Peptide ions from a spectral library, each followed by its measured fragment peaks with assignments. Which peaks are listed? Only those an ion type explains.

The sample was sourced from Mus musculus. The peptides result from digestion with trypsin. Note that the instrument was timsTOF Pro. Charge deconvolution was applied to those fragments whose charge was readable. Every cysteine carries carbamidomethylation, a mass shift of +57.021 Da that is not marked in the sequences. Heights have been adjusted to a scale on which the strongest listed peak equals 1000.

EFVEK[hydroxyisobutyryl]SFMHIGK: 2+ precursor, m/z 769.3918
277.117 26 b2, 454.280 30 y4, 487.222 27 b4-H2O
505.223 14 b4, 585.314 18 y5, 719.355 12 b5
732.385 42 y6, 788.383 11 b6-H2O, 819.420 117 y7
1033.550 45 y8, 1145.581 20 y9-NH3, 1162.588 26 y9
1261.663 52 y10, 1537.775 1000 precursor
Certainty: 90%

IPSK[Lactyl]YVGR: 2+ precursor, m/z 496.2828
211.144 12 b2, 331.212 14 y3, 487.275 30 precursor-H2O++
494.274 83 y4, 661.350 14 b5, 694.390 58 y5
781.421 448 y6, 878.473 1000 y7
Certainty: 90%